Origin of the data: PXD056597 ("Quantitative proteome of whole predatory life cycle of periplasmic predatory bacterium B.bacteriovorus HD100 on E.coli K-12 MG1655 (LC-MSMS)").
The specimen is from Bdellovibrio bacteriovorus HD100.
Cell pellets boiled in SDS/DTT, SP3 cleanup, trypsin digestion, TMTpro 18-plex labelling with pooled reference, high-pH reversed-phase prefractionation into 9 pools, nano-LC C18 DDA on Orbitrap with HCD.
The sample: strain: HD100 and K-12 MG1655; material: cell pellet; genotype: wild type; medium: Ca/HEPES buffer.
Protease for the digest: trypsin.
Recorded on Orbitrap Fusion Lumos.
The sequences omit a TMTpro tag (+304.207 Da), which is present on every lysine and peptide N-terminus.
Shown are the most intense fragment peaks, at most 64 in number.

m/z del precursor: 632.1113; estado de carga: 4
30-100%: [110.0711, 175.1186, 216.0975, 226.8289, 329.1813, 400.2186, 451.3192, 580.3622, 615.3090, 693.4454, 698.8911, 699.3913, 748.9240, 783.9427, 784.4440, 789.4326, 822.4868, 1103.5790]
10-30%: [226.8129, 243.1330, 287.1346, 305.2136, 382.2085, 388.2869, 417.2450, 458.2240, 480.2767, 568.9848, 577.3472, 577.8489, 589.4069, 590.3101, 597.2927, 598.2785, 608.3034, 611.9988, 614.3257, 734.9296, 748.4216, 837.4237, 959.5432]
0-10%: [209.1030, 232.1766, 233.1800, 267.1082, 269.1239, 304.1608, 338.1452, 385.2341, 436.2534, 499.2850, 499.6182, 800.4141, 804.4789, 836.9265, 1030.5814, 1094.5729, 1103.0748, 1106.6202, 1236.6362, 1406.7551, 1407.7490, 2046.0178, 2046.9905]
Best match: MGDIKENVAHELEK - firm
Formula: C92[13C]21H188N22[15N]6O33S | Share of listed intensity explained: 42% | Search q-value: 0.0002 | Source protein: DUF883 domain-containing protein (Bd1524, Q6MMU9) | Species: Bdellovibrio bacteriovorus
Fragment annotation: 110.07 is immonium H | 305.21 is cleaved tag | 338.15 is internal AHE | 436.25 is b1 | 451.32 is y1 | 480.28 is y5++ | 577.35 is b5++ | 577.85 is b5++ isotope | 580.36 is y2 | 608.30 is b3 | 693.45 is y3 | 698.89 is b7++ | 699.39 is b7++ isotope | 748.42 is b8++ | 748.92 is b8++ isotope | 783.94 is b9++ | 784.44 is b9++ isotope | 804.48 is y4-H2O | 822.49 is y4 | 959.54 is y5 | 1030.58 is y6